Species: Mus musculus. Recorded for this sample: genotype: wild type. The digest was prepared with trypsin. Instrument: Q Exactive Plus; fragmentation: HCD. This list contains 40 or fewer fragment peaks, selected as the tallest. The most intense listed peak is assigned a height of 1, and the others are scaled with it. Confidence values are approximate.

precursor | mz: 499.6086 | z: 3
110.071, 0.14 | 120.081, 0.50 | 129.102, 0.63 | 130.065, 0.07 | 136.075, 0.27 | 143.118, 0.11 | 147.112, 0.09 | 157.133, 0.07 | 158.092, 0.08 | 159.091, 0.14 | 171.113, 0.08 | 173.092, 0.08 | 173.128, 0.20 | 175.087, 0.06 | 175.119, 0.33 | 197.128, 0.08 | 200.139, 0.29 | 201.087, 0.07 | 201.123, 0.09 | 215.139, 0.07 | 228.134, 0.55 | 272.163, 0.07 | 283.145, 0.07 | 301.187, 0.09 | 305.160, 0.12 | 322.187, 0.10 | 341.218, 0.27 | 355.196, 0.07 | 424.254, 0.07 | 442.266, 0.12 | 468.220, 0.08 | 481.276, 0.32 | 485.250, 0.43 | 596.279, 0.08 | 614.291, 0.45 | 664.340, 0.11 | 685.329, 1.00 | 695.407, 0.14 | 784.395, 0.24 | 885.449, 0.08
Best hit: [Carbamidomethyl]-VALTGLTVAEYFR [0.70]
Neutral mass: 1495.804 Da
Matched peaks: 175.119 (y1+) | 322.187 (y2+) | 485.250 (y3+) | 614.291 (y4+) | 685.329 (y5+) | 784.395 (y6+) | 885.449 (y7+) | 228.134 (b2+) | 341.218 (b3+) | 442.266 (b4+) | 158.092 (y1-NH3+) | 305.160 (y2-NH3+) | 468.220 (y3-NH3+) | 596.279 (y4-H2O+) | 424.254 (b4-H2O+) | 481.276 (b5-H2O+) | 695.407 (b7-H2O+) | 129.102 (a1+) | 200.139 (a2+) | 143.118 (int GL-CO) | 171.113 (int GL) | 173.092 (int AE-CO) | 173.128 (int TV-CO) | 197.128 (int LT-H2O) | 201.087 (int AE) | 201.123 (int TV) | 215.139 (int LT) | 120.081 (imm. F) | 136.075 (imm. Y)